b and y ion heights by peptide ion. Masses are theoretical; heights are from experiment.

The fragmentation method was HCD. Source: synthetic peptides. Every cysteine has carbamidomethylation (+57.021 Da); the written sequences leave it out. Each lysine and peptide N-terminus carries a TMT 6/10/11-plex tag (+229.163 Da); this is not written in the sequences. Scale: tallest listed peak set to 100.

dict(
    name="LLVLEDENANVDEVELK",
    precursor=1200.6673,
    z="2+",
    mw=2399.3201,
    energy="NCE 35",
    msms=[(343.254, 87, "b1"), (376.276, 100, "y1"), (456.338, 98, "b2"), (489.360, 45, "y2"), (555.407, 91, "b3"), (618.402, 37, "y3"), (668.491, 40, "b4"), (717.471, 23, "y4"), (797.533, 31, "b5"), (846.513, 39, "y5"), (912.560, 53, "b6"), (961.540, 29, "y6"), (1041.603, 22, "b7"), (1060.609, 10, "y7"), (1155.646, 23, "b8"), (1174.652, 18, "y8"), (1226.683, 18, "b9"), (1245.689, 17, "y9"), (1340.726, 13, "b10"), (1359.732, 14, "y10"), (1439.794, 10, "b11"), (1488.774, 15, "y11"), (1554.821, 10, "b12"), (1603.801, 14, "y12"), (1683.864, 6, "b13"), (1732.844, 7, "y13"), (1845.928, 12, "y14"), (1944.996, 6, "y15")]
)

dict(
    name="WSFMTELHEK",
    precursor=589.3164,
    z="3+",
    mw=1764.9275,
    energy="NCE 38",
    msms=[(321.692, 64, "y3++"), (376.276, 58, "y1"), (378.234, 8, "y4++"), (416.250, 9, "b1"), (442.756, 2, "y5++"), (493.279, 3, "y6++"), (503.282, 16, "b2"), (505.318, 100, "y2"), (631.315, 4, "b8++"), (632.334, 4, "y8++"), (642.377, 53, "y3"), (650.350, 36, "b3"), (675.850, 2, "y9++"), (695.837, 2, "b9++"), (755.461, 11, "y4"), (781.390, 24, "b4"), (882.438, 18, "b5"), (884.504, 5, "y5"), (985.552, 4, "y6"), (1011.481, 48, "b6"), (1124.565, 16, "b7")]
)

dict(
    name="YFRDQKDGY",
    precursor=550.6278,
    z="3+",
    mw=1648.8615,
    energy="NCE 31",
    msms=[(182.081, 37, "y1"), (239.103, 12, "y2"), (348.705, 25, "b3++"), (393.234, 37, "b1"), (406.219, 100, "b4++"), (540.302, 37, "b2"), (629.325, 87, "y8++"), (811.430, 25, "b4"), (839.446, 50, "y5"), (954.473, 25, "y6")]
)

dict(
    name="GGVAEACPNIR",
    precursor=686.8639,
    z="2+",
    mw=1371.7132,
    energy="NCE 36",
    msms=[(175.119, 58, "y1"), (287.192, 19, "b1"), (288.203, 12, "y2"), (344.213, 21, "b2"), (402.246, 2, "y3"), (443.282, 35, "b3"), (499.299, 28, "y4"), (514.319, 33, "b4"), (643.361, 71, "b5"), (659.329, 14, "y5"), (714.398, 72, "b6"), (730.366, 59, "y6"), (859.409, 16, "y7"), (874.429, 100, "b7"), (930.446, 41, "y8"), (1029.515, 10, "y9"), (1085.525, 34, "b9"), (1086.536, 27, "y10"), (1198.609, 21, "b10")]
)

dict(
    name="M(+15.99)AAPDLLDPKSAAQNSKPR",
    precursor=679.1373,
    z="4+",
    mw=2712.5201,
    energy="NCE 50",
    msms=[(175.119, 67, "y1"), (272.172, 100, "y2"), (315.218, 10, "y3++"), (358.734, 10, "y4++"), (377.206, 53, "b1"), (448.243, 57, "b2"), (479.785, 3, "y6++"), (515.304, 3, "y7++"), (519.280, 53, "b3"), (547.998, 70, "y11+++"), (550.822, 10, "y8++"), (594.338, 13, "y9++"), (629.430, 17, "y3"), (716.462, 33, "y4"), (731.360, 47, "b5"), (772.967, 7, "y10++"), (821.494, 60, "y11++"), (830.505, 40, "y5"), (844.444, 10, "b6"), (942.519, 13, "b14++"), (958.563, 27, "y6"), (1029.600, 40, "y7"), (1100.637, 37, "y8"), (1187.669, 80, "y9"), (1641.980, 7, "y11")]
)

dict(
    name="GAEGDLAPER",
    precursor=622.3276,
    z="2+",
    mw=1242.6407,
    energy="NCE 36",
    msms=[(175.119, 40, "y1"), (287.192, 6, "b1"), (304.162, 1, "y2"), (358.229, 7, "b2"), (401.214, 13, "y3"), (472.251, 6, "y4"), (487.271, 11, "b3"), (544.293, 4, "b4"), (585.336, 87, "y5"), (659.320, 100, "b5"), (700.362, 2, "y6"), (757.384, 12, "y7"), (772.404, 30, "b6"), (843.441, 43, "b7"), (886.427, 4, "y8"), (940.494, 2, "b8"), (957.464, 4, "y9"), (1069.536, 13, "b9")]
)

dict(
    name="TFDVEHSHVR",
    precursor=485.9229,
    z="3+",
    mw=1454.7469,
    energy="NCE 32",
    msms=[(175.119, 35, "y1"), (206.127, 2, "y3++"), (249.643, 4, "y4++"), (274.187, 8, "y2"), (318.172, 44, "y5++"), (331.218, 6, "b1"), (382.694, 8, "y6++"), (411.246, 22, "y3"), (432.228, 17, "y7++"), (478.286, 8, "b2"), (479.745, 11, "b6++"), (489.741, 2, "y8++"), (498.278, 72, "y4"), (523.261, 5, "b7++"), (563.275, 4, "y9++"), (591.791, 5, "b8++"), (593.313, 100, "b3"), (635.337, 41, "y5"), (692.382, 34, "b4"), (764.380, 14, "y6"), (821.424, 53, "b5"), (958.483, 2, "b6"), (978.475, 2, "y8")]
)

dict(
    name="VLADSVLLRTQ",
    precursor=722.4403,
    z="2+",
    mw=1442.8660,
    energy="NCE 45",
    msms=[(147.076, 18, "y1"), (248.124, 31, "y2"), (329.239, 100, "b1"), (404.225, 12, "y3"), (442.323, 33, "b2"), (513.360, 15, "b3"), (517.309, 6, "y4"), (598.882, 2, "b9++"), (628.387, 48, "b4"), (630.393, 5, "y5"), (715.419, 50, "b5"), (729.462, 3, "y6"), (814.487, 25, "b6"), (816.494, 40, "y7"), (927.571, 11, "b7"), (931.521, 4, "y8"), (1002.558, 6, "y9"), (1040.655, 3, "b8"), (1115.642, 10, "y10")]
)

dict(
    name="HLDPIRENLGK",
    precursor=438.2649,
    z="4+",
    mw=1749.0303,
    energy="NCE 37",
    msms=[(184.118, 17, "b1++"), (240.660, 3, "b2++"), (298.174, 43, "b3++"), (346.700, 1, "b4++"), (367.229, 94, "b1"), (376.276, 13, "y1"), (433.297, 41, "y2"), (473.288, 9, "y6++"), (480.313, 7, "b2"), (529.830, 12, "y7++"), (545.814, 2, "b7++"), (546.381, 5, "y3"), (578.356, 100, "y8++"), (595.340, 22, "b3"), (602.835, 12, "b8++"), (635.869, 5, "y9++"), (660.424, 4, "y4"), (692.411, 1, "y10++"), (789.467, 5, "y5")]
)

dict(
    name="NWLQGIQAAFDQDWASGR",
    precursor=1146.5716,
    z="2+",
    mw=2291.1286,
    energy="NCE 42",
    msms=[(175.119, 17, "y1"), (232.140, 6, "y2"), (319.172, 8, "y3"), (344.213, 100, "b1"), (390.210, 11, "y4"), (530.292, 57, "b2"), (576.289, 79, "y5"), (643.377, 25, "b3"), (691.316, 3, "y6"), (771.435, 16, "b4"), (819.374, 26, "y7"), (828.457, 20, "b5"), (934.401, 2, "y8"), (941.541, 6, "b6"), (1069.599, 4, "b7"), (1081.470, 2, "y9"), (1140.636, 2, "b8"), (1152.507, 3, "y10"), (1211.673, 1, "b9"), (1223.544, 3, "y11"), (1351.603, 1, "y12"), (1521.708, 2, "y14")]
)